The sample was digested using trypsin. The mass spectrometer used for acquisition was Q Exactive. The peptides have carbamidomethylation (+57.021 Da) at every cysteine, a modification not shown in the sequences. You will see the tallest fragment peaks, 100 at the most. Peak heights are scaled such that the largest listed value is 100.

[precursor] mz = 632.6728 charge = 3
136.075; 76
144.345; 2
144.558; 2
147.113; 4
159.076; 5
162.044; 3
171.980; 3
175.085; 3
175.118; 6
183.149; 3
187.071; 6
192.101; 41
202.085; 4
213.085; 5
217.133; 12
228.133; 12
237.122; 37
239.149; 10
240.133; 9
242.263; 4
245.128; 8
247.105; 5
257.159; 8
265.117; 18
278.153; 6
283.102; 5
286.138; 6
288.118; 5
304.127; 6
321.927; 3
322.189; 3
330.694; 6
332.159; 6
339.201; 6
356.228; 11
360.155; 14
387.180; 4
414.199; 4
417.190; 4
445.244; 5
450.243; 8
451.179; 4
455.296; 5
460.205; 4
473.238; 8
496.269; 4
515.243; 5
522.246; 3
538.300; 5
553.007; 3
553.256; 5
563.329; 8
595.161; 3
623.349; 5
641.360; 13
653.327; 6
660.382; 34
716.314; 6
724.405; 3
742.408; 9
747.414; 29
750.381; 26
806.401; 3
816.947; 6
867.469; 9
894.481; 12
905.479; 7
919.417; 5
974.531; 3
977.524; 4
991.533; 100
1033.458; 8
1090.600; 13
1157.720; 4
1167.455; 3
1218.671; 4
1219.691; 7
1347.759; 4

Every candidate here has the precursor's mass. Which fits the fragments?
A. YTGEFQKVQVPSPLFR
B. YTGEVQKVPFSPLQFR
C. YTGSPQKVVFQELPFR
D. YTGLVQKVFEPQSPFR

B, namely YTGEVQKVPFSPLQFR. Ion types: b and y; matched: 4 for A, 15 for B, 3 for C and 3 for D.

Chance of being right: 99%
Peak annotations: y1 = 175.118, y2 = 322.189, y3 = 450.243, y4 = 563.329, y5 = 660.382, y5²⁺ = 330.694, y6 = 747.414, y7 = 894.481, y8 = 991.533, y8²⁺ = 496.269, y9 = 1090.600, b2 = 265.117, b4 = 451.179, b7 = 806.401, b8 = 905.479, b2-H2O = 247.105, b3-H2O = 304.127, a2 = 237.122, internal TG = 159.076, internal GE = 187.071, internal PF-CO = 217.133, internal VQ = 228.133, internal PF = 245.128, internal QK = 257.159, internal GEV = 286.138, internal TGE = 288.118, internal PFS = 332.159, internal PLQ = 339.201, internal VQK = 356.228, internal GEVQ = 414.199, internal FSPL = 445.244, internal VQKV = 455.296, imm. Y = 136.075